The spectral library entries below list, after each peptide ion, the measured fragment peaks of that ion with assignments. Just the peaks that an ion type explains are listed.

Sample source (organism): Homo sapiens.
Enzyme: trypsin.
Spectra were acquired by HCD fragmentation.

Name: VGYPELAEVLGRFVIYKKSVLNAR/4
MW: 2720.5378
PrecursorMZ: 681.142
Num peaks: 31
129.102 7 a2
136.076 78 immonium Y
157.097 5 b2
199.108 4 internal-PE-CO
227.103 7 internal-PE
292.166 6 a3
320.161 14 b3
340.187 3 internal-PEL
360.199 2 y3
394.244 6 y7^2
458.290 2 y8^2
473.284 4 y4
539.822 2 y9^2
572.352 3 y5
601.354 30 y21^4
601.605 40 y21^4 13C
601.856 35 y21^4 13C2
621.714 2 y16^3
642.121 10 y22^4
642.371 15 y22^4 13C
642.621 18 y22^4 13C2
659.385 18 y6
688.410 5 y18^3
726.105 7 y19^3
769.120 8 y20^3
787.480 12 y7
801.471 100 y21^3
855.825 10 y22^3
874.832 24 y23^3
915.578 2 y8
1078.641 2 y9
Reliability: 99%

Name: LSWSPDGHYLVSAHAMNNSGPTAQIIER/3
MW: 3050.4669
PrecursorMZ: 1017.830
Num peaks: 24
159.092 85 immonium W
175.119 40 y1
369.192 41 b3-H2O
417.246 22 y3
456.226 20 b4-H2O
474.237 23 b4
811.395 33 b15^2
889.102 24 y25^3
898.941 23 y17^2
927.534 46 y8
984.550 65 y9
1012.159 41 p-NH3^3
1071.583 49 y10
1086.554 27 y20^2
1185.628 43 y11
1255.606 23 b11
1281.123 23 y24-NH3^2
1289.639 100 y24^2
1299.667 54 y12
1333.151 21 y25^2
1333.642 37 y25^2 13C
1413.681 26 b13
1430.705 58 y13
1501.751 38 y14
Reliability: 99%

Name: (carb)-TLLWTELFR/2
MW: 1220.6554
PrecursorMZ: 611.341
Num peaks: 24
120.081 45 immonium F
145.061 10 b1
158.093 5 y1-NH3
159.092 18 immonium W
175.119 36 y1
215.140 13 internal-EL-CO
231.098 7 internal-TE
240.135 100 b2-H2O
243.135 6 internal-EL
258.145 17 b2
305.161 13 y2-NH3
322.188 8 y2
344.182 9 internal-TEL
371.230 11 b3
399.166 9 internal-WTE-H2O
417.176 7 internal-WTE
418.246 6 y3-NH3
435.272 14 y3
564.315 13 y4
665.364 55 y5
833.429 6 y6-H2O
851.444 100 y6
964.526 40 y7
1077.621 6 y8
Reliability: 99%